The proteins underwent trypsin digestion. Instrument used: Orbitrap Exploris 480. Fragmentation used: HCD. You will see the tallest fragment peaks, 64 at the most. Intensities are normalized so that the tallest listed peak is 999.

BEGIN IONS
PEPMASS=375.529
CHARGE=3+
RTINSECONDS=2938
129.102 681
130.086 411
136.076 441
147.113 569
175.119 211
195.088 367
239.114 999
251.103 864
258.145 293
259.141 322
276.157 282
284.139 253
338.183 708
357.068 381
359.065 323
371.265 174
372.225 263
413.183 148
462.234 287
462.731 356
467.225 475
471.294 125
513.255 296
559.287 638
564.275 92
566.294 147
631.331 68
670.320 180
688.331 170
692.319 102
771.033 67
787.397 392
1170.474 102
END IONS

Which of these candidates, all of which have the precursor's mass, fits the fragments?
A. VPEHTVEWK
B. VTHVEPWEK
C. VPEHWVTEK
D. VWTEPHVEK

B, sequence VTHVEPWEK.

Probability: 0.99
Annotated peaks: 129.102 (y1-18) | 130.086 (y1-17) | 147.113 (y1) | 239.114 (int(TH)) | 258.145 (y2-18) | 276.157 (y2) | 284.139 (int(PW)) | 338.183 (b3) | 413.183 (int(EPW)) | 462.234 (y3) | 462.731 (y7^2+) | 467.225 (int(THVE)) | 513.255 (y8^2+) | 559.287 (y4) | 566.294 (b5) | 670.320 (y5-18) | 688.331 (y5) | 787.397 (y6)